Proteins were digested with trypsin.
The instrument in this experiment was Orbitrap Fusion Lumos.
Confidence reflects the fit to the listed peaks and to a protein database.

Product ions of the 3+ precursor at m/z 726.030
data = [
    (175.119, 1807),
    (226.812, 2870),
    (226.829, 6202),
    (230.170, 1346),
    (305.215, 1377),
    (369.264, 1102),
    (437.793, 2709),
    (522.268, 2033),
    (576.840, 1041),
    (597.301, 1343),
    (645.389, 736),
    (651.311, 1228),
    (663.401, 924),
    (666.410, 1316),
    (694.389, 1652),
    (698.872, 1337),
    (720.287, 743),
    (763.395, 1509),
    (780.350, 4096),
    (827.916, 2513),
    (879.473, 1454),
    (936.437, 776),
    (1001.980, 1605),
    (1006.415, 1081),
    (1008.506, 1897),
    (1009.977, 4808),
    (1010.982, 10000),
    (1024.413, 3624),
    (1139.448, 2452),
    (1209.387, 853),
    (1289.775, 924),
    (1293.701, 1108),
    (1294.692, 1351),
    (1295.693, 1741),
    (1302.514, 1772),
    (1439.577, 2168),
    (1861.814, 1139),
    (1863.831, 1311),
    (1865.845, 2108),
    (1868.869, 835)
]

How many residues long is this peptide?
Its length is 12 residues.

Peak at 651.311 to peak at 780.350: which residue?
The peaks are 129.039 apart, matching glutamate (E) with residue mass 129.043.

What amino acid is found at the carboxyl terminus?
R, that is, arginine.

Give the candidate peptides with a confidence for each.
[+304.2071]-K[+304.2071]HYDEDEEFAER [99%]

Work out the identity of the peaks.
175.119: y1; 305.215: cleaved tag; 369.264: b1++; 437.793: b2++; 522.268: y4; 576.840: b4++; 651.311: y5; 698.872: b6++; 720.287: y11++; 763.395: b7++; 780.350: y6; 827.916: b8++; 1006.415: y8-H2O; 1024.413: y8; 1139.448: y9; 1302.514: y10; 1439.577: y11

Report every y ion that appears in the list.
y1, y4, y5, y6, y8, y9, y10 and y11.

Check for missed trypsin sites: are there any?
1, on the C-terminal side of K1.

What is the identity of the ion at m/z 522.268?
Ion y4 is the peak at m/z 522.268: the last 4 residues (FAER), charge 1+.